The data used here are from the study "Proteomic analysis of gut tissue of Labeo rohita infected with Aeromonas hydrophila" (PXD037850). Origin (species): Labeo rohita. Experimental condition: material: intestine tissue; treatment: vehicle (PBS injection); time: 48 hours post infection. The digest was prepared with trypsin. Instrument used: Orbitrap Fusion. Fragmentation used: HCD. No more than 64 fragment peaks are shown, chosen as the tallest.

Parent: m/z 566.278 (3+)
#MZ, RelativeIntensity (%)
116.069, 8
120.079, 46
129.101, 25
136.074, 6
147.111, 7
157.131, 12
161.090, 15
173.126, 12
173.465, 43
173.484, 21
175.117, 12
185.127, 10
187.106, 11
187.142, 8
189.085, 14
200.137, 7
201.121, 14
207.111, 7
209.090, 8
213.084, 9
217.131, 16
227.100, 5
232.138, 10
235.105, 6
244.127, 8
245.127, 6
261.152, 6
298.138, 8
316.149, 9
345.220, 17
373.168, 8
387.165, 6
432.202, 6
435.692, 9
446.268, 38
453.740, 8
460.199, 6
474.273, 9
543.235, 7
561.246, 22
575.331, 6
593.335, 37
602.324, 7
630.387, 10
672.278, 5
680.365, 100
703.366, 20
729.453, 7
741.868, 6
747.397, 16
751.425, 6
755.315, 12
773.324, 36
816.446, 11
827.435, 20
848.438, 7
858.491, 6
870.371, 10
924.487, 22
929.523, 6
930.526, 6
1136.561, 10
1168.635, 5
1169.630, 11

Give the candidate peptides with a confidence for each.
{"TSDKEPDPFSFTIGR": "99%"}

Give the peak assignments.
120.079 (F immonium), 161.090 (a2), 175.117 (y1), 189.085 (b2), 207.111 (FS-28 internal), 209.090 (EP-18 internal), 213.084 (PD internal), 217.131 (PF-28 internal), 227.100 (EP internal), 232.138 (y2), 235.105 (FS internal), 244.127 (DK internal), 245.127 (PF internal), 345.220 (y3), 373.168 (DKE internal), 387.165 (b7^2), 432.202 (b4), 435.692 (b8^2), 446.268 (y4), 453.740 (y8-18^2), 460.199 (SDKE internal), 543.235 (b5-18), 561.246 (b5), 593.335 (y5), 680.365 (y6), 755.315 (b7-18), 773.324 (b7), 827.435 (y7), 870.371 (b8), 924.487 (y8), 1136.561 (y10)

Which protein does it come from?
Profilin (H4Q32_026774, A0ABQ8L0B9), residues 160 to 174 (not unique: other genes encoding it, 1).

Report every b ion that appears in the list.
b2, b4, b5, b7 and b8.